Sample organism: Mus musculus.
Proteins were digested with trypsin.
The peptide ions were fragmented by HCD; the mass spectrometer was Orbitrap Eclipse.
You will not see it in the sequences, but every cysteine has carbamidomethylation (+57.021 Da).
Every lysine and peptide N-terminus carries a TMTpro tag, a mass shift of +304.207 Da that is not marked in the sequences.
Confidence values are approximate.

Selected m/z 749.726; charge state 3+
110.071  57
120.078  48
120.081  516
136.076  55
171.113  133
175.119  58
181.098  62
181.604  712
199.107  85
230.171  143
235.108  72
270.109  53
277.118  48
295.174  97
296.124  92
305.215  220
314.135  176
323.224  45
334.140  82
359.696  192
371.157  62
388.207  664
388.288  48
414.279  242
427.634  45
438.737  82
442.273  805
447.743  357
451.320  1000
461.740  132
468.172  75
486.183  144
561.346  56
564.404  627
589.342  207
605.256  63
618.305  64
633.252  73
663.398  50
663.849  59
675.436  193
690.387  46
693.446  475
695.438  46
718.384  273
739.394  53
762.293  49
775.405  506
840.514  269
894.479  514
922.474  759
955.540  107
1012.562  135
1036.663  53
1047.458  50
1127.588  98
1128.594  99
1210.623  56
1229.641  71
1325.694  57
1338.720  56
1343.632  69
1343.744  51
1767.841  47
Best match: HFEGFPTDGN(deam)FELK
Confidence: 0.99
Modified residues: deamidation on N10
Chemical formula: C92[13C]14H153N19[15N]4O30
Calculated mass: 2246.1505 Da
Cleavages seen: 12 of 13
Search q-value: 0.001
Organism: Mus musculus
Stretches of unproven order: P6-T7
Ion assignments:
110.071 imm. H
120.081 imm. F
171.113 int PT-CO
181.098 int PT-H2O
199.107 int PT
277.118 int FE
295.174 b_2++
296.124 int PTD-H2O
305.215 cleaved tag
314.135 int PTD
334.140 int FEG
359.696 b_3++
371.157 int PTDG
388.207 b_4++
414.279 a_1
442.273 b_1
451.320 y_1
461.740 b_5++
486.183 int PTDGN(deam)
561.346 a_2
564.404 y_2
589.342 b_2
618.305 b_8++
633.252 int PTDGN(deam)F
675.436 y_3-H2O
690.387 a_3
693.446 y_3
718.384 b_3
775.405 b_4
840.514 y_4
894.479 a_5
922.474 b_5
955.540 y_5
1012.562 y_6
1127.588 y_7
1128.594 y_7 isotope
1210.623 y_8-H2O
1325.694 y_9